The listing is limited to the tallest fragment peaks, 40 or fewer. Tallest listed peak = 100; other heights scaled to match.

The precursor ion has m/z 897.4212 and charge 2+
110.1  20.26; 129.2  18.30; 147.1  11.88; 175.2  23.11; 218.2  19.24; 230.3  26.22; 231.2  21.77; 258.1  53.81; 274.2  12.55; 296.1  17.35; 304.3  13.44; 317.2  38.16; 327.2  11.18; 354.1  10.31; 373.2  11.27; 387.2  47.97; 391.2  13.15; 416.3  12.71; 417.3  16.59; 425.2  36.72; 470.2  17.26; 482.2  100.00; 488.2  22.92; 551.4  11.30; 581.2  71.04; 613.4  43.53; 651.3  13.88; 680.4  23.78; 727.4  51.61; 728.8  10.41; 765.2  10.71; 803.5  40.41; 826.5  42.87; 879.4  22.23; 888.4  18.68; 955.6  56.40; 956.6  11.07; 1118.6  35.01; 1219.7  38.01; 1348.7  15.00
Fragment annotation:
175.2,y1
258.1,a3
304.3,y2
417.3,y3
613.4,y5
727.4,y6
803.5,y13++
826.5,y7
888.4,p-H2O++
955.6,y8
956.6,y8 M+1
1118.6,y9
1219.7,y10
1348.7,y11
ID: STPC[+57.0215]ETYEVNPVLER
Conf.: high
Precursor error: -1.3 ppm
Matched intensity: 42%
Bond coverage: 11 of 14
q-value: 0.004
Order not shown by the fragments: S1-T2, P3-C4, P11-V12

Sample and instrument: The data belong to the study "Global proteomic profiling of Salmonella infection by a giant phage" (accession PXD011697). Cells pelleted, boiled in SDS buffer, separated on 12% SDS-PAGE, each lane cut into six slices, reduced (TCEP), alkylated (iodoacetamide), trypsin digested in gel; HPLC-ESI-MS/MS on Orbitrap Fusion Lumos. Sample details: organism: Salmonella enterica serovar Typhimurium; material: cells; medium: M9CA medium with glucose. Proteins were digested with trypsin. The mass spectrometer was Orbitrap Fusion Lumos. Expect fragment mass errors of up to 0.5 m/z.